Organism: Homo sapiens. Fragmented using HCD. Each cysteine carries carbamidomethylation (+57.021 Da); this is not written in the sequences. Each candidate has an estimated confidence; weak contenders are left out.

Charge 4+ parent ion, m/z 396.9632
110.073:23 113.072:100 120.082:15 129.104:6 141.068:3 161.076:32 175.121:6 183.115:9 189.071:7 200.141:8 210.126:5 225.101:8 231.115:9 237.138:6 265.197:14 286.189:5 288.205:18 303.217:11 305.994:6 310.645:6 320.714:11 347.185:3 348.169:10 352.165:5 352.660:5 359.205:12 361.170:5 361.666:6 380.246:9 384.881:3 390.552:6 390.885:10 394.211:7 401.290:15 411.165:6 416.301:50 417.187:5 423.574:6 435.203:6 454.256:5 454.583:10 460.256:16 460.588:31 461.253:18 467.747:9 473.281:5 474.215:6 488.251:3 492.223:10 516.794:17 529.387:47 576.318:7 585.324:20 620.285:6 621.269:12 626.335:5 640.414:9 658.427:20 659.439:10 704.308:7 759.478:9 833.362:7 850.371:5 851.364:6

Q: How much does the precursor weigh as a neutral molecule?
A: In daltons, 1583.824, from (m/z − 1.00728) × 4.

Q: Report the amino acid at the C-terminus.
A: Lysine, written K.

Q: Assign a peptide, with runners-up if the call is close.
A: GMQVHSGETEILRK
How sure: 99%

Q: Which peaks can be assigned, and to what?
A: 110.073: H immonium, 129.104: y(1)-H2O, 161.076: a(2), 189.071: b(2), 200.141: y(3)-NH3++, 225.101: internal HS, 237.138: internal VH, 265.197: y(4)++, 286.189: y(2)-NH3, 303.217: y(2), 320.714: y(5)-H2O++, 380.246: y(6)++, 390.552: y(10)+++, 411.165: internal HSGE, 416.301: y(3), 423.574: y(11)+++, 473.281: y(8)++, 516.794: y(9)++, 529.387: y(4), 576.318: y(10)-H2O++, 585.324: y(10)++, 640.414: y(5)-H2O, 658.427: y(5), 759.478: y(6)

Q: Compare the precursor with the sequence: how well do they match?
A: theoretical_mz=396.9595; error=+9.3 ppm.

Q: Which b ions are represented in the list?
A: b2.

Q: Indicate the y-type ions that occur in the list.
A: y2, y3, y4, y5, y6, y8, y9, y10 and y11.